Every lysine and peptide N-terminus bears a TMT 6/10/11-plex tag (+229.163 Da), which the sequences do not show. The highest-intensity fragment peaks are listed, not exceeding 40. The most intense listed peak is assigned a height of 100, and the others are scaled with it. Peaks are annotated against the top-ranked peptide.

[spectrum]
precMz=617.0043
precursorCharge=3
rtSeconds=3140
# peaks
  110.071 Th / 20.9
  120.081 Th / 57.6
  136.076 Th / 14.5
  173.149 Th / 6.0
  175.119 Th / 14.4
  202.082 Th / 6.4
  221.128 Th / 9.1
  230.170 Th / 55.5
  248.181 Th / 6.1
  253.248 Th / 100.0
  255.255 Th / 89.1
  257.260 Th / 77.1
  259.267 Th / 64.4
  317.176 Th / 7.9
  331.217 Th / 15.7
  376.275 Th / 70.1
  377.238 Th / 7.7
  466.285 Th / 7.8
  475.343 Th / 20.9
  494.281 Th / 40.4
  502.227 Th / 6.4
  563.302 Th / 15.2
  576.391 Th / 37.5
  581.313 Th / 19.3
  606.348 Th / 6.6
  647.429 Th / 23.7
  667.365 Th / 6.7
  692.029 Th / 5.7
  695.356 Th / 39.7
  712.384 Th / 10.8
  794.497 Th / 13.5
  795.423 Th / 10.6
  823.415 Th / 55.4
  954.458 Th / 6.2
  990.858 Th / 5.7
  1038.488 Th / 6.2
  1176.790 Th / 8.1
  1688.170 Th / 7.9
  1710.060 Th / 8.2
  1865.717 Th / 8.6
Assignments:
  120.081 F immonium
  136.076 Y immonium
  202.082 internal-SN
  230.170 tag ion
  331.217 b1
  376.275 y1
  466.285 a2
  475.343 y2
  494.281 b2
  563.302 b3-H2O
  576.391 y3
  581.313 b3
  647.429 y4
  667.365 a4
  695.356 b4
  794.497 y5
  795.423 a5
  823.415 b5
  954.458 b6
Assignment: TYSNQMTFATVK (confident, 99%)
Chemical formula: C77[13C]8H135N17[15N]2O24S
Error: +2.9 ppm
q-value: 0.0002
Neutral mass: 1847.991 Da
Residues the ladder does not order: none

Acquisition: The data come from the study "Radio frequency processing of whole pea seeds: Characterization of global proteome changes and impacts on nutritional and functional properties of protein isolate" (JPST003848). Organism of origin: Lathyrus oleraceus subsp. oleraceus. The sample: material: seed protein isolate. The digesting enzyme was trypsin. Instrument for these spectra: Q Exactive.